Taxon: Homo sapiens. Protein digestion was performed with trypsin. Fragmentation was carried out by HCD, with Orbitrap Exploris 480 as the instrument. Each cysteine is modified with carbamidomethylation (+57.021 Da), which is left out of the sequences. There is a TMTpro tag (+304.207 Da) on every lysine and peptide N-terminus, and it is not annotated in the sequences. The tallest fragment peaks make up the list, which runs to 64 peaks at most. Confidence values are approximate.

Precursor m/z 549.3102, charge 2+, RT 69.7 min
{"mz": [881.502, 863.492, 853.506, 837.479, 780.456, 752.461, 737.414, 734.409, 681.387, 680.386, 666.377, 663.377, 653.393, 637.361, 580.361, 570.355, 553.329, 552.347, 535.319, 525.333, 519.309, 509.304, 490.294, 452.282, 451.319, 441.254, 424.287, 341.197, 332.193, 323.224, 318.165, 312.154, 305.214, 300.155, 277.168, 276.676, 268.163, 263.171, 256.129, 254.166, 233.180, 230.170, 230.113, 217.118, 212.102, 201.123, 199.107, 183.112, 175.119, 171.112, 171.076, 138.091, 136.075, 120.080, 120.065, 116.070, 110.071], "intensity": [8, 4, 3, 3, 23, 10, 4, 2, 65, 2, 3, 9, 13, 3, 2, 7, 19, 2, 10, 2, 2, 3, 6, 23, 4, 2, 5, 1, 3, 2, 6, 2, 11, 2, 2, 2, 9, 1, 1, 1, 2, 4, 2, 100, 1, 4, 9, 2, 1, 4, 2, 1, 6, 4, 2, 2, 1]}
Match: FTQVTPT, probability 0.99
Chemical formula: C44[13C]7H81N9[15N]2O15 | Bond coverage: 6 of 6 | Neutral mass: 1096.606 Da | Termini: one end was not made by the enzyme | Residues the ladder does not order: none
Assignments: y1 at 120.065; immonium F at 120.080; internal VT-H2O at 183.112; y2-H2O at 199.107; internal VT at 201.123; internal TQ-H2O at 212.102; y2 at 217.118; internal TQ at 230.113; y3-H2O at 300.155; intact tag at 305.214; y3 at 318.165; a1 at 424.287; b1 at 452.282; a2 at 525.333; b2-H2O at 535.319; b2 at 553.329; a3 at 653.393; b3-H2O at 663.377; b3 at 681.387; a4 at 752.461; b4 at 780.456; a5 at 853.506; b5-H2O at 863.492; b5 at 881.502